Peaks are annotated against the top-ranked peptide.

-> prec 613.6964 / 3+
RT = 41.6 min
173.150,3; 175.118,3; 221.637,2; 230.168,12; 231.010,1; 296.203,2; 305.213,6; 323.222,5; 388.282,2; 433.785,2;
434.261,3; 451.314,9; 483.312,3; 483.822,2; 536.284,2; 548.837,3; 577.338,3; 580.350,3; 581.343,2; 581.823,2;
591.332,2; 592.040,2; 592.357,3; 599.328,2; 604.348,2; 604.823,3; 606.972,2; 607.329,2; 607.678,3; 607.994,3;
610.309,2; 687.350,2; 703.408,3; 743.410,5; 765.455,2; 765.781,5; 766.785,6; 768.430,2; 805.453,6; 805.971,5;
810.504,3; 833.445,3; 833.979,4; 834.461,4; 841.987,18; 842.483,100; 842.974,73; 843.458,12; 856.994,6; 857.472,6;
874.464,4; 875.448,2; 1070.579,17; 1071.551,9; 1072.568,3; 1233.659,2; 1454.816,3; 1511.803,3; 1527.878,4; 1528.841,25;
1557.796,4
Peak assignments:
451.314 y1 +K[+304.2071]
874.464 y4 +MYE
703.408 y6^2 +K[+304.2071]V
434.261 b1 +[+304.2071]-E
433.785 b2^2 +K[+304.2071]
483.312 b3^2 +V
548.837 b4^2 +M
305.213 intact tag
Putative peptide: [+304.2071]-EK[+304.2071]VMYEK[+304.2071]
Confidence in the match: 90%
Other contenders: none close
Formula: C65[13C]21H142N12[15N]6O22S
Calculated monoisotopic mass: 1838.0793 Da
Precursor mass error: -6.5 ppm
Explained intensity: 8%
Bonds covered: 5 of 6
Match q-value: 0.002
Residues whose order the peaks leave open: Y5-E6

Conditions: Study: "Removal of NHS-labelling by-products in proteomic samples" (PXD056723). Species in the dataset: Homo sapiens and Bos taurus. Experimental condition: strain: Expi293; material: cell line tryptic peptides; treatment: Tris quench. Peptides were produced with trypsin as the protease. Instrument: Orbitrap Ascend; fragmentation: HCD.